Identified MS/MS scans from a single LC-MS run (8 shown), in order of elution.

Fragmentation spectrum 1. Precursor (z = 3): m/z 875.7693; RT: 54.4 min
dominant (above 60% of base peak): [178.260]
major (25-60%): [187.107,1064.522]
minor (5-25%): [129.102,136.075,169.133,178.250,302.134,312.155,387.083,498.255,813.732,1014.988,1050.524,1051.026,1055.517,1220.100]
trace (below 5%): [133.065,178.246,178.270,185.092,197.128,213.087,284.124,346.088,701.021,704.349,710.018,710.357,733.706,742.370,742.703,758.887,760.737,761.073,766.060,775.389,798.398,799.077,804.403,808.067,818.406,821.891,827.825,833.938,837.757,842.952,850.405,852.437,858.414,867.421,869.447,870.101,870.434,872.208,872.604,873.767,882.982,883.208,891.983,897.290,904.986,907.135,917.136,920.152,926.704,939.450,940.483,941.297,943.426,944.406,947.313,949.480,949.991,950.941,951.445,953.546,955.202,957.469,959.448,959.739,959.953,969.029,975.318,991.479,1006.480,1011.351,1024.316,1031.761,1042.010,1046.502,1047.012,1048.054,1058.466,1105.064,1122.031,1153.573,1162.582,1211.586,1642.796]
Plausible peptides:
1. DDDGTGQKQIWRIEGSNKVPVDPA [0.90]
Monoisotopic mass: 2624.2831 Da | Backbone bonds with an ion: 12 of 23 | Measured neutral mass: 2624.286 Da
Assignments: 187.107 [y2] | 284.124 [y3-H2O] | 302.134 [y3] | 312.155 [int PVD] | 346.088 [b3] | 498.255 [y5] | 760.737 [y21³⁺] | 761.073 [y21³⁺+i] | 799.077 [y22³⁺] | 821.891 [b14²⁺] | 850.405 [b15²⁺] | 904.986 [y16²⁺] | 950.941 [b17²⁺] | 951.445 [b17²⁺+i] | 969.029 [y17²⁺] | 1006.480 [b18-NH3²⁺] | 1014.988 [b18²⁺] | 1055.517 [b19-H2O²⁺] | 1058.466 [b10] | 1064.522 [b19²⁺] | 1153.573 [b21-H2O²⁺] | 1162.582 [b21²⁺] | 1211.586 [b22-NH3²⁺] | 1220.100 [b22²⁺]

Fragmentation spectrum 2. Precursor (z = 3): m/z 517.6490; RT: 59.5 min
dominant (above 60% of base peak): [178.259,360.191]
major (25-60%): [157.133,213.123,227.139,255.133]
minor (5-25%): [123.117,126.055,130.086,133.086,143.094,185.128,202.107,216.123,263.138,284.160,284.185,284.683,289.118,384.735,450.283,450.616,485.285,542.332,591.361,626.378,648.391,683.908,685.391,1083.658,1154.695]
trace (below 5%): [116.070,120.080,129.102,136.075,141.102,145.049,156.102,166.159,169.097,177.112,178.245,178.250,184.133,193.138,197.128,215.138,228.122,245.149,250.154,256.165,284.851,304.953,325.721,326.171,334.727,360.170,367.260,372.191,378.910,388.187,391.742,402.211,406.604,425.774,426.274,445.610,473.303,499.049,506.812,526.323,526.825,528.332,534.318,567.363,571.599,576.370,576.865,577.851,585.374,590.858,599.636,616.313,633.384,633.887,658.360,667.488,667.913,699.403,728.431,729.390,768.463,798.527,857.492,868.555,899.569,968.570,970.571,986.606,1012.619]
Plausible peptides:
1. ALAPSTMKIKIIAPP [0.90]
Monoisotopic mass: 1549.9266 Da | Backbone bonds with an ion: 6 of 14 | Measured neutral mass: 1549.925 Da
Assignments: 116.070 [y1] | 157.133 [a2] | 185.128 [b2] | 213.123 [y2] | 256.165 [b3] | 284.160 [y3] | 577.851 [b11²⁺] | 590.858 [y11-H2O²⁺] | 591.361 [y11-H2O²⁺+i] | 648.391 [y12²⁺] | 658.360 [int PSTMKI] | 683.908 [y13²⁺] | 1154.695 [b11]

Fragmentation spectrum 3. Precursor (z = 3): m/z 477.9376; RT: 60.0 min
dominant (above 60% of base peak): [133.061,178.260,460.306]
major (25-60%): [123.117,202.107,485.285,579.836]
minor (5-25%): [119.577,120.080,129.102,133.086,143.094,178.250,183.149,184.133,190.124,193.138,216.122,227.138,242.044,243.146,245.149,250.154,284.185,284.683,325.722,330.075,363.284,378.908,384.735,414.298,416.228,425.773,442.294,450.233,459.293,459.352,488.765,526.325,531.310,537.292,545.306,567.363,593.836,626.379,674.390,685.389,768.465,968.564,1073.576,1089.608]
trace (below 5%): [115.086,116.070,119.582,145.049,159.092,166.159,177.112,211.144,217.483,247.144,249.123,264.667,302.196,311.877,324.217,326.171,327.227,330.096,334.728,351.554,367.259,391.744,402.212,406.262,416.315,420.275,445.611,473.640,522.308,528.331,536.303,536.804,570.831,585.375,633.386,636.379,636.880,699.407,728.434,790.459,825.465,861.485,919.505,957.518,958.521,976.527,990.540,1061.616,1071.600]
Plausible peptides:
1. KTWKFVEGLPIN [0.99]
Monoisotopic mass: 1430.7922 Da | Backbone bonds with an ion: 7 of 11 | Measured neutral mass: 1430.791 Da
Assignments: 120.080 [immonium F] | 133.061 [y1] | 159.092 [immonium W] | 326.171 [y3-NH3] | 416.228 [b3] | 488.765 [b8²⁺] | 536.303 [b9-H2O²⁺] | 536.804 [b9-H2O²⁺+i] | 545.306 [b9²⁺] | 593.836 [b10²⁺] | 790.459 [b6] | 919.505 [b7] | 958.521 [b8-H2O] | 976.527 [b8] | 1061.616 [a9] | 1071.600 [b9-H2O] | 1089.608 [b9]

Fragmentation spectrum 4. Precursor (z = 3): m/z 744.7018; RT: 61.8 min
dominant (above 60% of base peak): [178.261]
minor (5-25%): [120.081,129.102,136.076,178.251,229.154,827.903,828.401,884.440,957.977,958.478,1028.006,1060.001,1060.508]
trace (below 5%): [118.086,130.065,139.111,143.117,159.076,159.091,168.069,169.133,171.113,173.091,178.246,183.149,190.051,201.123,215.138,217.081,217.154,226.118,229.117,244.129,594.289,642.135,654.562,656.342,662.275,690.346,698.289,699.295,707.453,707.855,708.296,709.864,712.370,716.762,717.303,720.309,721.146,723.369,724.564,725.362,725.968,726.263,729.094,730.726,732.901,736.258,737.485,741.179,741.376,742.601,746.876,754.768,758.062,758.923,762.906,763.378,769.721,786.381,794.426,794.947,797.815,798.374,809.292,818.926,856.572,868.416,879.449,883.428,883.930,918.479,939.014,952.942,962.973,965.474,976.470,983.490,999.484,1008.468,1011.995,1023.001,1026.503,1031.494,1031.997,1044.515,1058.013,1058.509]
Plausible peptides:
1. LGM[+15.9949]FLYEYARRHPDYSVV [0.99]
Monoisotopic mass: 2231.0834 Da | Backbone bonds with an ion: 8 of 17 | Measured neutral mass: 2231.084 Da
Assignments: 118.086 [y1] | 120.081 [immonium F] | 136.076 [immonium Y] | 143.117 [a2] | 171.113 [b2] | 217.154 [y2] | 723.369 [prec-CH4SO³⁺] | 798.374 [y7-H2O] | 827.903 [y13²⁺] | 828.401 [y13²⁺+i] | 883.428 [b14²⁺] | 884.440 [y14²⁺] | 957.977 [y15²⁺] | 958.478 [y15²⁺+i] | 1008.468 [b16²⁺] | 1028.006 [y17-CH4SO²⁺] | 1031.494 [y16²⁺] | 1031.997 [y16²⁺+i] | 1058.013 [b17²⁺] | 1058.509 [b17²⁺+i] | 1060.001 [y17²⁺] | 1060.508 [y17²⁺+i]

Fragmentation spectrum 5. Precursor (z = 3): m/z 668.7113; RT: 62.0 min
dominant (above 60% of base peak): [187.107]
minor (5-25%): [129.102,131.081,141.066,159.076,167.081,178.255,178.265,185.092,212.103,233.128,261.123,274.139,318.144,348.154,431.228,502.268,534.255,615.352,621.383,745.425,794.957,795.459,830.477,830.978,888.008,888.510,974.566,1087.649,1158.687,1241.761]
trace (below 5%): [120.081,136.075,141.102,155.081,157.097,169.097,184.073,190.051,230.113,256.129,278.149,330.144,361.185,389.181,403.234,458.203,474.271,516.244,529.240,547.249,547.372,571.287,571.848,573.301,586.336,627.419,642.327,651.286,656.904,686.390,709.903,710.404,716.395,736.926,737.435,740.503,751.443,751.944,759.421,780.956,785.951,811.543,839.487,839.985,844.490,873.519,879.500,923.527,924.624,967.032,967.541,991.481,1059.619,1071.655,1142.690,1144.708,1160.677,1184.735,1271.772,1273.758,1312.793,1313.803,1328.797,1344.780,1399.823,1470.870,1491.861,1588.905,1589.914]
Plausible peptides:
1. ASAPGYLAITKKVAVPYSPA [0.99]
Monoisotopic mass: 2003.1092 Da | Backbone bonds with an ion: 12 of 19 | Measured neutral mass: 2003.112 Da
Assignments: 131.081 [a2] | 136.075 [immonium Y] | 141.066 [b2-H2O] | 155.081 [int PG] | 157.097 [int SP-CO] | 159.076 [b2] | 167.081 [int SP-H2O] | 169.097 [y2-H2O] | 185.092 [int SP] | 187.107 [y2] | 212.103 [b3-H2O] | 230.113 [b3] | 233.128 [int PY-CO] | 256.129 [y3-H2O] | 261.123 [int PY] | 274.139 [y3] | 318.144 [int PGY] | 330.144 [int PYS-H2O] | 348.154 [int PYS] | 389.181 [int APGY] | 431.228 [int PGYL] | 502.268 [int PGYLA] | 516.244 [y5-H2O] | 529.240 [b6-H2O] | 534.255 [y5] | 547.249 [b6] | 615.352 [int PGYLAI] | 642.327 [b7-H2O] | 830.477 [y16-H2O²⁺] | 830.978 [y16-NH3²⁺] | 839.487 [y16²⁺] | 839.985 [y16²⁺+i] | 879.500 [y17-NH3²⁺] | 888.008 [y17²⁺] | 888.510 [y17²⁺+i] | 923.527 [y18²⁺] | 967.032 [y19²⁺] | 967.541 [y19²⁺+i] | 1059.619 [y10] | 1160.677 [y11] | 1273.758 [y12] | 1344.780 [y13] | 1470.870 [b15]

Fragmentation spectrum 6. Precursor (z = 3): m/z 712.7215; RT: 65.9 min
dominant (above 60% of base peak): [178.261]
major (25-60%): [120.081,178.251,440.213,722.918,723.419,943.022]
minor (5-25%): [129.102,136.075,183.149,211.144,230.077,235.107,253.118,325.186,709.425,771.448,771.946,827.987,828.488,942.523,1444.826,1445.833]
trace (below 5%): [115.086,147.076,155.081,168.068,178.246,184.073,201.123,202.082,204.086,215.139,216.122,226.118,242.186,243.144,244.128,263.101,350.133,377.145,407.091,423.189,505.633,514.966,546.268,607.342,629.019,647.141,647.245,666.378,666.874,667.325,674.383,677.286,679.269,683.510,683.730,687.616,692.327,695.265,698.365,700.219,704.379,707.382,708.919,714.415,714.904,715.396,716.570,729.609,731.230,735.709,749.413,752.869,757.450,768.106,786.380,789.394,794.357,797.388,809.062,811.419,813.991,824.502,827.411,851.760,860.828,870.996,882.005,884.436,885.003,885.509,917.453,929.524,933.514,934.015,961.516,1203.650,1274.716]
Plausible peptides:
1. IKNKTWKFVEGLPINDFS [0.90]
Monoisotopic mass: 2135.1415 Da | Backbone bonds with an ion: 8 of 17 | Measured neutral mass: 2135.143 Da
Assignments: 120.081 [immonium F] | 235.107 [y2-H2O] | 242.186 [b2] | 253.118 [y2] | 325.186 [int PIN] | 350.133 [y3-H2O] | 377.145 [int NDF] | 440.213 [int PIND] | 666.378 [b11²⁺] | 692.327 [y6] | 722.918 [b12²⁺] | 723.419 [b12²⁺+i] | 771.448 [b6] | 827.987 [b14²⁺] | 828.488 [b14²⁺+i] | 885.003 [b15²⁺] | 885.509 [b15²⁺+i] | 933.514 [b16-H2O²⁺] | 934.015 [b16-NH3²⁺] | 942.523 [b16²⁺] | 943.022 [b16²⁺+i] | 1274.716 [b10] | 1444.826 [b12] | 1445.833 [b12+i]

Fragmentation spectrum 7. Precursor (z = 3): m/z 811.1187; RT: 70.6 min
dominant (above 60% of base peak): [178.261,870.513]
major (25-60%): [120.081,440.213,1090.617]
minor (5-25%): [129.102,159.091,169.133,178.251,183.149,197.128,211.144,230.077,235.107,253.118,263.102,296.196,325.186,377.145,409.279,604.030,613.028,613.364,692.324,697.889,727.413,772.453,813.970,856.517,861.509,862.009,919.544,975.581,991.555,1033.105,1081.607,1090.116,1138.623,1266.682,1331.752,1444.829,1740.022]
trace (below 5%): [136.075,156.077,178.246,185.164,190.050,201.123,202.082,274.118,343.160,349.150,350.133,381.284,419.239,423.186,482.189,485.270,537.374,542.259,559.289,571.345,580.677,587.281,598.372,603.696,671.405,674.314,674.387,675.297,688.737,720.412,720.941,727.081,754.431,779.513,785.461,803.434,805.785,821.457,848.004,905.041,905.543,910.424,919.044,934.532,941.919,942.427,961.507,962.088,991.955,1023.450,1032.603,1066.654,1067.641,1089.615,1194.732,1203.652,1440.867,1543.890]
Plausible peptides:
1. PVVIKNKTWKFVEGLPINDFS [0.99]
Monoisotopic mass: 2430.3311 Da | Backbone bonds with an ion: 15 of 20 | Measured neutral mass: 2430.334 Da
Assignments: 120.081 [immonium F] | 159.091 [immonium W] | 169.133 [a2] | 183.149 [int LP-CO] | 197.128 [b2] | 202.082 [int ND-CO] | 211.144 [int LP] | 230.077 [int ND] | 235.107 [y2-H2O] | 253.118 [y2] | 263.102 [int DF] | 296.196 [b3] | 325.186 [int PIN] | 343.160 [int IND] | 350.133 [y3-H2O] | 377.145 [int NDF] | 381.284 [a4] | 409.279 [b4] | 440.213 [int PIND] | 482.189 [y4] | 537.374 [b5] | 587.281 [int PINDF] | 671.405 [b11²⁺] | 674.314 [y6-H2O] | 675.297 [y6-NH3] | 692.324 [y6] | 720.941 [b12²⁺] | 779.513 [b7] | 785.461 [b13²⁺] | 813.970 [b14²⁺] | 861.509 [b15-H2O²⁺] | 862.009 [b15-NH3²⁺] | 870.513 [b15²⁺] | 919.044 [b16²⁺] | 919.544 [b16²⁺+i] | 975.581 [b17²⁺] | 1032.603 [b18²⁺] | 1033.105 [b18²⁺+i] | 1081.607 [b19-NH3²⁺] | 1090.116 [b19²⁺] | 1090.617 [b19²⁺+i] | 1194.732 [b10] | 1440.867 [b12] | 1740.022 [b15]
Probable second peptide in the scan: DLKQFGLTTSIPFR (2+), giving 419.239 [y3] | 485.270 [b4] | 934.532 [y8] | 991.555 [y9] | 1138.623 [y10] | 1266.682 [y11]

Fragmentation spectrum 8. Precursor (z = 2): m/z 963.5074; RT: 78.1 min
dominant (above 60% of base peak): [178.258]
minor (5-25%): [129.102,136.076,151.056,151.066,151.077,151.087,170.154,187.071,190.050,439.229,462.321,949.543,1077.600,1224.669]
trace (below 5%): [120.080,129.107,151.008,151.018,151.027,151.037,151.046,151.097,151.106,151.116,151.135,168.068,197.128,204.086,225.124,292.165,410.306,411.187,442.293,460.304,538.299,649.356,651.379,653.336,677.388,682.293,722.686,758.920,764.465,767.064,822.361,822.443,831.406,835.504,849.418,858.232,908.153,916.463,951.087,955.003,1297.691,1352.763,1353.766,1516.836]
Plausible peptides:
1. [-17.0265]-QLGEYKFQNALLVRYT [0.99]
Monoisotopic mass: 1925.0047 Da | Backbone bonds with an ion: 12 of 15 | Measured neutral mass: 1925.000 Da
Assignments: 120.080 [immonium F] | 136.076 [immonium Y] | 197.128 [a2] | 225.124 [b2] | 411.187 [b4] | 439.229 [y3] | 538.299 [y4] | 651.379 [y5] | 764.465 [y6] | 822.443 [b14²⁺] | 831.406 [b7-H2O] | 835.504 [y7] | 849.418 [b7] | 949.543 [y8] | 955.003 [prec-NH3²⁺] | 1077.600 [y9] | 1224.669 [y10] | 1352.763 [y11]

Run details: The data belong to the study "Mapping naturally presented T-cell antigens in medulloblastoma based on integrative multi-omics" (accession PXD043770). The sample comes from Homo sapiens. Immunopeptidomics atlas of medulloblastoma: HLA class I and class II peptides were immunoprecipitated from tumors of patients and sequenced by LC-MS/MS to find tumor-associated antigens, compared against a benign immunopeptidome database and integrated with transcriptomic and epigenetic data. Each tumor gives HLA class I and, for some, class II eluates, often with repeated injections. Measurement was carried out with no protease digestion. Precursors were fragmented using HCD; instrument: Orbitrap Fusion Lumos.